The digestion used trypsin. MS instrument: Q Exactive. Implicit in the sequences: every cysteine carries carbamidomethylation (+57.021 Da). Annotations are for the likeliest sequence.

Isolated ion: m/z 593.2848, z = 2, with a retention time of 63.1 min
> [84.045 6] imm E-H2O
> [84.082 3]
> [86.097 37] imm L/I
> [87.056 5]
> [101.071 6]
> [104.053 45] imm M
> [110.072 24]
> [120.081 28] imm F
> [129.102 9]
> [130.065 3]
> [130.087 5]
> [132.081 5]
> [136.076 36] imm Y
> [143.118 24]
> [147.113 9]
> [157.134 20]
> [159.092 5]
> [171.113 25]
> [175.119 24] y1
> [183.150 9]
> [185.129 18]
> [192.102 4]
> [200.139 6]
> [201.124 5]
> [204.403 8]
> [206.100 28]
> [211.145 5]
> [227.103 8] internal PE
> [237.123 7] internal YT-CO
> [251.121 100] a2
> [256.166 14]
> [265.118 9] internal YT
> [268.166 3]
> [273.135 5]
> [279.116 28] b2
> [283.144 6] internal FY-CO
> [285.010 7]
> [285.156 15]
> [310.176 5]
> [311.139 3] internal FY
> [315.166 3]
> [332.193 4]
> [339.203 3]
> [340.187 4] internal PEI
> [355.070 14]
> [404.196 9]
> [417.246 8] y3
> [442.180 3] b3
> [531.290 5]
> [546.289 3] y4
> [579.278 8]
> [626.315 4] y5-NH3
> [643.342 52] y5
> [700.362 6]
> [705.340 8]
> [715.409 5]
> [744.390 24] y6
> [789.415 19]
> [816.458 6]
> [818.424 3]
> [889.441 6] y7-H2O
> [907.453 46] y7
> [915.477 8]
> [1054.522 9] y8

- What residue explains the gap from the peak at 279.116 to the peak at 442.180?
  With a residue mass of 163.063, tyrosine (Y) matches the gap of 163.064.

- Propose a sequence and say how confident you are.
  1. MFYTPEIER	99%